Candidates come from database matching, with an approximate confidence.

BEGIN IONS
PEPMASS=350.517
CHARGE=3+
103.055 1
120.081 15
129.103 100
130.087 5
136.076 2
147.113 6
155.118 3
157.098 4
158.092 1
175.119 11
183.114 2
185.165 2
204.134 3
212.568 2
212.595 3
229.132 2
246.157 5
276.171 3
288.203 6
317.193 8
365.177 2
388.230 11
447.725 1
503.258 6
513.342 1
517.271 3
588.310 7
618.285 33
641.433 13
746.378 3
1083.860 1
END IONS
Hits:
  GVFKDDAAAR, probability 99%
Theoretical neutral mass: 1048.5302 Da | Cleavages seen: 8 of 9 | Protein match: GTP cyclohydrolase 1 (folE, P19465) | Protein positions: 170-179 | Organism: Bacillus subtilis | Neutral mass: 1048.529 Da | Order not shown by the fragments: G1-V2
Peak assignments: F immonium (120.081); a2 (129.103); b2 (157.098); y1-NH3 (158.092); y1 (175.119); y2-NH3 (229.132); y2 (246.157); a3 (276.171); y3 (317.193); y7-NH3++ (365.177); y4 (388.230); y5 (503.258); y6 (618.285); y7 (746.378)

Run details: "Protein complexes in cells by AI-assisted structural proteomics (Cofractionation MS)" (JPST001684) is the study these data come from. Species sampled: Bacillus subtilis subsp. subtilis str. 168. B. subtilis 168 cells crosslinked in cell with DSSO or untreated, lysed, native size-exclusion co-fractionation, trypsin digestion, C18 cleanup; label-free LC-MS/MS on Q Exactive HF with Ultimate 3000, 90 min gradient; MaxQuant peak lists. Sample details: strain: 168. The protease used was trypsin.